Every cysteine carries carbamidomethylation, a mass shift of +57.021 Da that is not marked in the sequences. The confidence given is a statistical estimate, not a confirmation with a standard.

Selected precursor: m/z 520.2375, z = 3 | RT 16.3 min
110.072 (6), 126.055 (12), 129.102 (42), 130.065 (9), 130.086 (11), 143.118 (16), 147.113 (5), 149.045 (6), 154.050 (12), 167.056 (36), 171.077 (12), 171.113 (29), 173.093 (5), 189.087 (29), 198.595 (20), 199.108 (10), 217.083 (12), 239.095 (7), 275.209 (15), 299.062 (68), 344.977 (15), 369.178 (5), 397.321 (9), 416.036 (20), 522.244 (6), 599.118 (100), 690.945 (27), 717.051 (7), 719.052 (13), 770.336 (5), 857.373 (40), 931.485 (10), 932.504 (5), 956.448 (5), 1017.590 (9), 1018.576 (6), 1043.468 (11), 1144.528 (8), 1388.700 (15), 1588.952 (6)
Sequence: SEPTTSVSDENHQK, 0.99
Chemical formula: C62H99N19O28 | Precursor mass error: -0.0 ppm | Cleavages seen: 7 of 13 | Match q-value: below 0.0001 | Protein: Uncharacterized protein (FUT82_16055, A0AAE6IW89)
Labelled peaks: 110.072 -> Imm-H, 129.102 -> y1-H2O, 130.086 -> y1-NH3, 147.113 -> y1, 189.087 -> a2, 217.083 -> b2, 522.244 -> y9++, 770.336 -> y6, 857.373 -> y7, 956.448 -> y8, 1043.468 -> y9, 1144.528 -> y10

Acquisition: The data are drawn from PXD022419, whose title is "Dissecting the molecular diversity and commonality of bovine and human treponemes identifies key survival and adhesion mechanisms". The proteins had been digested by trypsin. The instrument was Q Exactive.